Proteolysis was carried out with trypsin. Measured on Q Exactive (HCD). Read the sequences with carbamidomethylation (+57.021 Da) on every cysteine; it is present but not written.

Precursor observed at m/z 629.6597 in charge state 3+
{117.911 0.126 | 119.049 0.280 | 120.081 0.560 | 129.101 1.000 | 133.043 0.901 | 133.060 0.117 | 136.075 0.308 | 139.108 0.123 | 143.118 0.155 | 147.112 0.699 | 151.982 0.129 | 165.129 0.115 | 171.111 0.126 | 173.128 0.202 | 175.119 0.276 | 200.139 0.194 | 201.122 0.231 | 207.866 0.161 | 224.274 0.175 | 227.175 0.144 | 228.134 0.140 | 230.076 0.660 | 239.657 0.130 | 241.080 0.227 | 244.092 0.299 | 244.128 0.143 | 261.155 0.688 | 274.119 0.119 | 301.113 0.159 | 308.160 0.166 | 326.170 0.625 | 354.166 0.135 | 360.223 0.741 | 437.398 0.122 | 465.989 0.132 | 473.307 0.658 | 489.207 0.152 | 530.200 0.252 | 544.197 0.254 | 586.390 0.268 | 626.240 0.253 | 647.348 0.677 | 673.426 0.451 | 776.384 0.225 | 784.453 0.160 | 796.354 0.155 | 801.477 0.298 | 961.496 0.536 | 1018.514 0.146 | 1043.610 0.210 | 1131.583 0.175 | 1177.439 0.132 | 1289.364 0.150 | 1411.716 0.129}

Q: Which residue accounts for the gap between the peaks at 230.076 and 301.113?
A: For a gap of 71.037, the match is alanine (A), with residue mass 71.037.

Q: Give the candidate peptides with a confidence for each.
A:
* DNANEVLGLCQSIIVNK (prob. 0.99)

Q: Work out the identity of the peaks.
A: y1 +K (147.112), y2 +N (261.155), y3 +V (360.223), y4 +I (473.307), y5 +I (586.390), y6 +S (673.426), y7 +Q (801.477), b2 +DN (230.076), b3 +A (301.113), b5 +NE (544.197), y1-H2O (129.101), y2-NH3 (244.128), y7-NH3 (784.453), b6-NH3 (626.240), LCQS internal (489.207), immonium C(cam) (133.043)

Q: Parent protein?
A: Vacuolar protein sorting-associated protein 35 (vps35, Q54C24, Dictyostelium discoideum), residues 369 to 385.

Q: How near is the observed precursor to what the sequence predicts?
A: Theoretical m/z 629.6595; mass error +0.3 ppm.